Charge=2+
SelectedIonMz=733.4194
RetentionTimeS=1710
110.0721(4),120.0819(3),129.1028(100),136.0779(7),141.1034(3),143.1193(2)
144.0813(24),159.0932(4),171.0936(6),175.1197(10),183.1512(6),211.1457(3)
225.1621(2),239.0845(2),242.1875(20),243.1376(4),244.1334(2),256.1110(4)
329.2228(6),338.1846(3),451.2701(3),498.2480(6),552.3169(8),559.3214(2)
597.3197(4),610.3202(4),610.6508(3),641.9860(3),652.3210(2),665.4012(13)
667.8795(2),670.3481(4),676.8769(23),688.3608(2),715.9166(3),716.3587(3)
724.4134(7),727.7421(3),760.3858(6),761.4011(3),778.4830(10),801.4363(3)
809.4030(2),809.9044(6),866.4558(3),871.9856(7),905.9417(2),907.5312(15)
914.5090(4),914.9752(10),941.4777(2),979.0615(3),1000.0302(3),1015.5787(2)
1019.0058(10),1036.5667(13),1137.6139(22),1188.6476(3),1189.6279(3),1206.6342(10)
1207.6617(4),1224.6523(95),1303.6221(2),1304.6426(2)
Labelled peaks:
1224.6523 → y10
676.8769 → y11^2
1137.6139 → y9
242.1875 → b2
907.5312 → y7
1036.5667 → y8
665.4012 → y5
778.4830 → y6
175.1197 → y1
1206.6342 → y10-H2O
552.3169 → y4
136.0779 → Imm-Y
724.4134 → precursor-H2O^2
329.2228 → b3
914.5090 → b8
670.3481 → b6-H2O
801.4363 → b7
338.1846 → y2
451.2701 → y3
225.1621 → b2-NH3
1015.5787 → b9
667.8795 → y11-H2O^2
688.3608 → b6
Top hit: LKSTEEILTLYR
Est. probability: 99%
Mods: none | Explained intensity: 51% | Observed mass: 1464.824 Da | Residues the ladder does not order: none

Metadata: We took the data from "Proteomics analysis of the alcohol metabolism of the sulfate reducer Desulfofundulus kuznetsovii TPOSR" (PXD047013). The specimen is from Desulfofundulus sp. TPOSR. Sample conditions: strain: TPOSR (DSM 110707); genome: GCF_011393055.1; material: cells; treatment: lactate (20 mM) as electron donor; time: mid-exponential phase. The proteins were cleaved with trypsin. MS instrument: Orbitrap Exploris 480 | fragmentation: HCD.